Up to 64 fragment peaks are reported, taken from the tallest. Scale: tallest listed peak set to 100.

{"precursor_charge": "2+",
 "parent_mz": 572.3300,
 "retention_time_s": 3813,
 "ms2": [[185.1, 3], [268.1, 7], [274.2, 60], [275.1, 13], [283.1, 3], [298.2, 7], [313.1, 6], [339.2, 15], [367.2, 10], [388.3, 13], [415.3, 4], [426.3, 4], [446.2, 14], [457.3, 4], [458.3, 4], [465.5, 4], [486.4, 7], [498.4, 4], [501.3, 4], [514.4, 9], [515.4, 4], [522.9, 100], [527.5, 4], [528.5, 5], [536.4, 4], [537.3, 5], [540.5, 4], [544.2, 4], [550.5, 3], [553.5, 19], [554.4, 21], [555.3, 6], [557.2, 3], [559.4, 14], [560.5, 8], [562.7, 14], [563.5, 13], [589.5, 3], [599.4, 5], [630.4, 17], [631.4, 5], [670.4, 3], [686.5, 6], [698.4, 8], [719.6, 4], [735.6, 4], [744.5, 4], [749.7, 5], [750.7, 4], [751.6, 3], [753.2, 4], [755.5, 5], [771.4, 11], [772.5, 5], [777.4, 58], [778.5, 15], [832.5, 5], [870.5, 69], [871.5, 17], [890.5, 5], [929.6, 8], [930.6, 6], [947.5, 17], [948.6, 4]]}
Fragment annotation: 274.2 is y2, 339.2 is a4, 367.2 is b4, 446.2 is y4, 486.4 is a5, 522.9 is y10++, 559.4 is y5, 630.4 is y6, 631.4 is y6 iso1, 670.4 is a7, 698.4 is b7, 755.5 is b8, 777.4 is y7, 778.5 is y7 iso1, 870.5 is b9, 871.5 is b9 iso1, 890.5 is y8, 929.6 is y9-H2O, 947.5 is y9, 948.6 is y9 iso1
Potential peptides:
#1 VPGIFALGDVR | 50%
#2 VPGIFAIGDVR | 50%
Observed mass: 1142.645 Da

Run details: The enzyme used for digestion was trypsin. Spectra were acquired by CID fragmentation; the instrument was LTQ Orbitrap Velos. Fragment tolerance: 0.5 m/z.